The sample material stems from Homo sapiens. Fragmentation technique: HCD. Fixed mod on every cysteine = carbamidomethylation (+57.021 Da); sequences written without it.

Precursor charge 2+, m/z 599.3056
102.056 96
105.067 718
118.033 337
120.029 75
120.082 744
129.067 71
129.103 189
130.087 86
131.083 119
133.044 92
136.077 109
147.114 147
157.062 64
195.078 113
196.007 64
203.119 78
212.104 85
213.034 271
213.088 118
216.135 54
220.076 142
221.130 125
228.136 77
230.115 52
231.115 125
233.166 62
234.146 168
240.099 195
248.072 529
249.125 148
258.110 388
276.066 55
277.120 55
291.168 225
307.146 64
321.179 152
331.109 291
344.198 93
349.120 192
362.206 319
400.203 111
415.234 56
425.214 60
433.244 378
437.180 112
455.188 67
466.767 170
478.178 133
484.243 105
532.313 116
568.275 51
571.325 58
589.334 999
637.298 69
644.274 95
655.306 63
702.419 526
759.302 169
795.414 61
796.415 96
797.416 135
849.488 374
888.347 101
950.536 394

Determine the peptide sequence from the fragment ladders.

The 2+ precursor ion, m/z 599.3056, has neutral mass 1196.597 Da.

Series: y; read from: C-terminus; start: water plus a proton (19.018):
y1 147.114: +128.096 = K
y2 234.146: +87.032 = S
y3 291.168: +57.022 = G
y4 362.206: +71.038 = A
y5 433.244: +71.038 = A
y6 532.313: +99.069 = V
y7 589.334: +57.021 = G
y8 702.419: +113.085 = L/I
y9 849.488: +147.069 = F
y10 950.536: +101.048 = T
Between the last y ion and the whole peptide (MH+): 247.07 = a gap (could be C(+57.02) + S, in either order)

The b series is read from the N-terminus and starts from a proton (1.007):
b2 248.072: +247.065 = a gap (could be C(+57.02) + S, in either order)
b3 349.120: +101.048 = T

These singly charged ions give only part of the sequence: [247.065 Da]TFLGVAAGSK. Any L could be I.

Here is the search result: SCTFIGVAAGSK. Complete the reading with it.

The gap of 247.065 is SC[Carbamidomethyl], calculated 247.063.
Total: 1196.586 Da calculated, 1196.597 Da from the precursor.

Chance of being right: 0.99
Marked peaks:
F immonium	120.08
int(AG)	129.07
y1-H2O	129.10
y1-NH3	130.09
C(cam) immonium	133.04
y1	147.11
y2-H2O	216.14
a2	220.08
int(TF-CO)	221.13
int(GVA)	228.14
int(TF-H2O)	231.12
y2	234.15
b2	248.07
int(TF)	249.13
y3	291.17
b3-H2O	331.11
y4-H2O	344.20
b3	349.12
y4	362.21
y5-H2O	415.23
y5	433.24
y10-H2O²⁺	466.77
b4-H2O	478.18
y6	532.31
y7-H2O	571.33
y7	589.33
y8	702.42
y9	849.49
y10	950.54